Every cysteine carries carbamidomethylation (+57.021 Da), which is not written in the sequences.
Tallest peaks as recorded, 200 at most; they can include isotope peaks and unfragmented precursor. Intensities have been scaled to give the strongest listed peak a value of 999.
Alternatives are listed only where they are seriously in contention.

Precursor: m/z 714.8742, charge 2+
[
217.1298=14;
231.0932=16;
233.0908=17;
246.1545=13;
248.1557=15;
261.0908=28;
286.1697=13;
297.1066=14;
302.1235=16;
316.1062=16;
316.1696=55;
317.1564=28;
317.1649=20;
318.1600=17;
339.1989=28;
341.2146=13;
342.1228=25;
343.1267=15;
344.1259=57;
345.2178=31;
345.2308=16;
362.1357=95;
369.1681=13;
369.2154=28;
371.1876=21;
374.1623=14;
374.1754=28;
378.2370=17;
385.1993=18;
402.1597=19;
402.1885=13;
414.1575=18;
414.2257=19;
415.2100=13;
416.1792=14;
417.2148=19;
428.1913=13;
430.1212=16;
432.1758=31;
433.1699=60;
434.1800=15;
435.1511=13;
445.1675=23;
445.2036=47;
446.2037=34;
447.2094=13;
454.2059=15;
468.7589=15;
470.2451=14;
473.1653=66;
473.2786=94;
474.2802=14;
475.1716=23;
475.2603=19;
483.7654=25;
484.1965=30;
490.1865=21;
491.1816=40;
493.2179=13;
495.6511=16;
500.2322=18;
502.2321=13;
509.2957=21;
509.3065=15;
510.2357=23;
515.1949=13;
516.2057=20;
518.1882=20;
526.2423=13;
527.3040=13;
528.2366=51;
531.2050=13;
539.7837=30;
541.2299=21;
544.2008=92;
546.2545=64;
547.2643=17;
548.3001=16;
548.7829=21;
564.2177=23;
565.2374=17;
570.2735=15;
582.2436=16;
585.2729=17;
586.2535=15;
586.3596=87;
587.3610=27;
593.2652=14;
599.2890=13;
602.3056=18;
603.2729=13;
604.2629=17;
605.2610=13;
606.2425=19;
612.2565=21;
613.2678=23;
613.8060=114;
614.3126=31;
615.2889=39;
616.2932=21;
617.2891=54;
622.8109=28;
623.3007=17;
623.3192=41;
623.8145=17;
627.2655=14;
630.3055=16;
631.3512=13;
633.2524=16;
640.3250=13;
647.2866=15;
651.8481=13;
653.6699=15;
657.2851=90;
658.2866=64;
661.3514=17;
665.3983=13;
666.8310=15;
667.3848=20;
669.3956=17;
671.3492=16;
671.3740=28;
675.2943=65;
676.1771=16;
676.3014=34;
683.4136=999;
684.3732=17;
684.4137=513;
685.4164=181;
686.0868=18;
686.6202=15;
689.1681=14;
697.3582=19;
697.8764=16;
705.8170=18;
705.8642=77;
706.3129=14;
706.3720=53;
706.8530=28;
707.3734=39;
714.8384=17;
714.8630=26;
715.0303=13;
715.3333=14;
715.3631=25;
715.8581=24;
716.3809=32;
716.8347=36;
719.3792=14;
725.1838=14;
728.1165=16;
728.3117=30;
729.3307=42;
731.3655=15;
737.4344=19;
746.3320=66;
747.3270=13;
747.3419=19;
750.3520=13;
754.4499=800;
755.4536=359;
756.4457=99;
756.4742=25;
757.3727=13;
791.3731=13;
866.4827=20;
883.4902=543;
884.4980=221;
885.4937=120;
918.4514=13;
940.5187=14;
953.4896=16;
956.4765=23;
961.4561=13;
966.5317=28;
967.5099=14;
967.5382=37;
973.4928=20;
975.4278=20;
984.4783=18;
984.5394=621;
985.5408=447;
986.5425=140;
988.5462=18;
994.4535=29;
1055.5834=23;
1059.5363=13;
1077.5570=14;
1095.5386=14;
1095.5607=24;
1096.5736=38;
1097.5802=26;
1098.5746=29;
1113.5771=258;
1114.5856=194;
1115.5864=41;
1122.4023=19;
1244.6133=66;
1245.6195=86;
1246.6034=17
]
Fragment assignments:
246.1545 → y2
345.2178 → y3
473.2786 → y4
586.3596 → y5
683.4136 → y6
754.4499 → y7
883.4902 → y8
984.5394 → y9
1113.5771 → y10
1244.6133 → y11
622.8109 → y11^2
316.1696 → b3
445.2036 → b4
546.2545 → b5
675.2943 → b6
746.3320 → b7
956.4765 → b9
369.2154 → y7-NH3^2
966.5317 → y9-H2O
967.5099 → y9-NH3
483.7654 → y9-H2O^2
1095.5607 → y10-H2O
548.7829 → y10-NH3^2
613.8060 → y11-H2O^2
528.2366 → b5-H2O
657.2851 → b6-H2O
417.2148 → a4
705.8642 → prec-H2O^2
231.0932 → internal ET
339.1989 → internal PLQ
341.2146 → internal LQV
344.1259 → internal MET-H2O
362.1357 → internal MET
509.3065 → internal PLQVA
474.2802 → y4 isotope
587.3610 → y5 isotope
614.3126 → y11-H2O^2 isotope
658.2866 → b6-H2O isotope
676.3014 → b6 isotope
684.4137 → y6 isotope
685.4164 → y6 2nd isotope
706.3720 → prec-H2O^2 isotope
747.3419 → b7 isotope
755.4536 → y7 isotope
884.4980 → y8 isotope
885.4937 → y8 2nd isotope
985.5408 → y9 isotope
986.5425 → y9 2nd isotope
1114.5856 → y10 isotope
1115.5864 → y10 2nd isotope
1245.6195 → y11 isotope
Top candidate: ALMETEAPLQVAR (prob. 99%)
Theoretical neutral mass: 1427.7442 Da
Precursor mass error: -7.3 ppm
Explained intensity: 70%
Bonds covered: 10 of 12
Precursor neutral mass: 1427.734 Da
Stretches of unproven order: A1-L2, A12-R13

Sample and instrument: Sample conditions: organism: Macaca fascicularis; material: sperm. Proteins were proteolysed with trypsin. These spectra were measured on timsTOF Pro.